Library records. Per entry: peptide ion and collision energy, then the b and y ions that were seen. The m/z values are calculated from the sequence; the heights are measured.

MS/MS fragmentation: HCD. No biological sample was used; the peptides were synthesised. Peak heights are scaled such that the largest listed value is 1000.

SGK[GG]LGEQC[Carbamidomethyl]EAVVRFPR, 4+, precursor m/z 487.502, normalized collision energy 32
145.061:100 (b2)
175.119:70 (y1)
272.172:40 (y2)
337.708:40 (y5(2+))
387.199:180 (b3)
387.243:80 (y6(2+))
419.240:60 (y3)
422.761:350 (y7(2+))
487.283:670 (y8(2+))
500.283:110 (b4)
557.304:80 (b5)
567.298:1000 (y9(2+))
601.649:30 (y14(3+))
631.327:420 (y10(2+))
686.347:110 (b6)
695.848:80 (y11(2+))
724.359:550 (y12(2+))
780.901:290 (y13(2+))

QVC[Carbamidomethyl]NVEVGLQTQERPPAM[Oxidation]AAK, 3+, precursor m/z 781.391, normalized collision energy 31
147.113:220 (y1)
218.150:200 (y2)
228.134:350 (b2)
289.187:130 (y3)
388.165:150 (b3)
436.222:30 (y4)
502.208:50 (b4)
557.787:40 (y10(2+))
601.276:70 (b5)
608.311:80 (y11(2+))
672.340:240 (y12(2+))
701.365:250 (y7)
728.882:140 (y13(2+))
757.393:1000 (y14(2+))
806.927:640 (y15(2+))
857.466:130 (y8)
871.449:880 (y16(2+))
920.983:230 (y17(2+))
978.004:240 (y18(2+))
986.509:140 (y9)
1058.020:410 (y19(2+))
1098.530:50 (b20(2+))
1114.567:110 (y10)
1215.615:200 (y11)
1343.674:100 (y12)
1513.779:190 (y14)
1741.890:40 (y16)

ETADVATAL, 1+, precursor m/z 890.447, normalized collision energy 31
203.139:206 (y2)
231.098:302 (b2)
302.135:286 (b3)
417.162:1000 (b4)
516.230:460 (b5)
587.267:349 (b6)

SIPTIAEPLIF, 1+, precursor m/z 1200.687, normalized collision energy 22
279.170:40 (y2)
399.224:20 (b4)
489.307:1000 (y4)
583.345:120 (b6)
618.350:220 (y5)
689.387:120 (y6)
712.388:610 (b7)
802.471:40 (y7)
809.440:50 (b8)
922.524:220 (b9)
1000.571:540 (y9)
1035.609:500 (b10)

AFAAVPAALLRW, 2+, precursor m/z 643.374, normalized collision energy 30
205.097:20 (y1)
219.113:120 (b2)
290.150:290 (b3)
361.187:350 (b4)
413.750:90 (y7(2+))
460.255:90 (b5)
474.282:10 (y3)
587.366:10 (y4)
658.404:20 (y5)
729.441:20 (y6)
826.493:1000 (y7)
925.562:80 (y8)
996.599:60 (y9)
1067.636:60 (y10)

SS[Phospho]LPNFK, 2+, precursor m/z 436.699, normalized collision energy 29
147.113:100 (y1)
253.142:100 (y4(2+))
255.038:30 (b2)
294.181:140 (y2)
408.224:70 (y3)
505.277:1000 (y4)
618.361:60 (y5)

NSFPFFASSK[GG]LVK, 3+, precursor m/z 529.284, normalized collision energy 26
147.113:90 (y1)
202.082:130 (b2)
246.181:50 (y2)
344.721:20 (y5(2+))
349.151:130 (b3)
359.265:30 (y3)
388.237:70 (y6(2+))
423.756:50 (y7(2+))
446.203:20 (b4)
497.290:40 (y8(2+))
570.824:50 (y9(2+))
593.272:60 (b5)
619.351:1000 (y10(2+))
688.435:100 (y5)
692.885:460 (y11(2+))
736.401:80 (y12(2+))
740.340:50 (b6)
775.467:260 (y6)
846.504:170 (y7)
993.573:110 (y8)
1140.641:30 (y9)
1237.694:10 (y10)

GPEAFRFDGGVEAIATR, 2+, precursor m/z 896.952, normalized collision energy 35
155.081:230 (b2)
175.119:540 (y1)
276.167:100 (y2)
284.124:330 (b3)
347.204:150 (y3)
355.161:170 (b4)
460.288:70 (y4)
502.230:50 (b5)
517.738:30 (b10(2+))
531.325:420 (y5)
567.272:60 (b11(2+))
631.794:140 (b12(2+))
646.341:50 (y12(2+))
658.331:170 (b6)
660.367:80 (y6)
667.312:90 (b13(2+))
719.875:60 (y13(2+))
723.854:20 (b14(2+))
755.394:480 (y14(2+))
759.436:40 (y7)
805.399:30 (b7)
816.457:60 (y8)
819.915:30 (y15(2+))
868.442:40 (y16(2+))
873.479:1000 (y9)
920.426:700 (b8)
977.448:30 (b9)
988.506:220 (y10)
1034.469:80 (b10)
1133.537:90 (b11)
1135.574:370 (y11)
1262.580:230 (b12)
1333.617:190 (b13)
1446.701:60 (b14)
1517.738:40 (b15)
1618.786:40 (b16)

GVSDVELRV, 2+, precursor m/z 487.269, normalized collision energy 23
118.086:20 (y1)
157.097:300 (b2)
244.129:70 (b3)
274.187:50 (y2)
308.195:30 (y5(2+))
359.156:70 (b4)
387.271:100 (y3)
409.224:150 (y7(2+))
428.730:30 (b8(2+))
458.225:50 (b5)
458.759:10 (y8(2+))
516.314:320 (y4)
587.267:10 (b6)
615.382:230 (y5)
700.351:50 (b7)
730.409:190 (y6)
817.441:1000 (y7)
856.452:20 (b8)

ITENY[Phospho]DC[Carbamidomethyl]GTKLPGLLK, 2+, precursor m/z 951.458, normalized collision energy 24
147.113:70 (y1)
260.197:230 (y2)
527.355:1000 (y5)
640.439:270 (y6)
701.254:130 (b5)
765.321:50 (b13(2+))
768.534:50 (y7)
779.870:380 (y13(2+))
816.281:220 (b6)
821.863:80 (b14(2+))
844.392:410 (y14(2+))
878.405:290 (b15(2+))
894.916:360 (y15(2+))
926.603:140 (y9)
1086.634:340 (y10)
1201.661:80 (y11)
1262.476:210 (b10)
1375.560:560 (b11)

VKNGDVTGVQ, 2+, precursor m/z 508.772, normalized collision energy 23
147.076:1000 (y1)
228.171:120 (b2)
246.145:80 (y2)
303.166:80 (y3)
386.203:50 (b8(2+))
404.214:180 (y4)
435.738:80 (b9(2+))
503.282:50 (y5)
514.262:60 (b5)
613.330:140 (b6)
714.378:140 (b7)
771.400:300 (b8)
789.374:130 (y8)
870.468:940 (b9)
917.469:60 (y9)

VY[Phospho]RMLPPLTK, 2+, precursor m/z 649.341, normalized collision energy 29
147.113:300 (y1)
248.160:520 (y2)
361.245:30 (y3)
372.169:40 (b5(2+))
420.696:400 (b6(2+))
458.297:120 (y4)
469.222:290 (b7(2+))
499.206:50 (b3)
525.764:80 (b8(2+))
555.350:840 (y5)
576.288:90 (b9(2+))
630.247:100 (b4)
743.331:1000 (b5)
840.384:140 (b6)
1050.521:510 (b8)
1151.568:60 (b9)

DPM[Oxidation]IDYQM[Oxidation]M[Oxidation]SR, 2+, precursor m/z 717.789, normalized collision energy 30
175.119:70 (y1)
213.087:140 (b2)
360.122:650 (b3)
409.186:60 (y3)
473.206:270 (b4)
556.222:180 (y4)
588.233:140 (b5)
660.275:380 (y10(2+))
684.280:220 (y5)
847.344:360 (y6)
962.371:1000 (y7)
1075.455:400 (y8)
1222.490:90 (y9)